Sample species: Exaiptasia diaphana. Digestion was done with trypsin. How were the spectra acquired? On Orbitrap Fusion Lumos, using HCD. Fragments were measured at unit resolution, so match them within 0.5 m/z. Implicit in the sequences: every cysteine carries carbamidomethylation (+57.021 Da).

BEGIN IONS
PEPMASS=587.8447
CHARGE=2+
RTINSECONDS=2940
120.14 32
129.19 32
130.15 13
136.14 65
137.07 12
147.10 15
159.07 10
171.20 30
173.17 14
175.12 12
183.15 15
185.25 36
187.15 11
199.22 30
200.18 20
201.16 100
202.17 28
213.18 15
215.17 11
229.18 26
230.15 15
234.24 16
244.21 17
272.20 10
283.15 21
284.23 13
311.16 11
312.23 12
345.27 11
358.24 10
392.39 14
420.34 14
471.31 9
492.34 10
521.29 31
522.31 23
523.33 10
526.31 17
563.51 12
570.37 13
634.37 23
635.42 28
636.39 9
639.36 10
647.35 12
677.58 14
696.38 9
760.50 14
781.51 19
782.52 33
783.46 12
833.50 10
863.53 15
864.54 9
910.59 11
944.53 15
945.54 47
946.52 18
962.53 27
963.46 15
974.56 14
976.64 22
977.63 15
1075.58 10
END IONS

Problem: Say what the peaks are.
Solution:
147.10: y1 +K
244.21: y2 +P
345.27: y3 +T
492.34: y4 +F
563.51: y5 +A
677.58: y6 +N
863.53: y8 +SV
976.64: y9 +L
1075.58: y10 +V
199.22: b2 +VV
312.23: b3 +L
129.19: y1-H2O
171.20: a2
120.14: imm. F
864.54: y8 iso1
977.63: y9 iso1

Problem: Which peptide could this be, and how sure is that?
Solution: VVLSVNAFTPK
Estimated confidence: 99%

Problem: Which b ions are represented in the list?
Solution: b2 and b3.

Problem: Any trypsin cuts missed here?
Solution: No site was missed.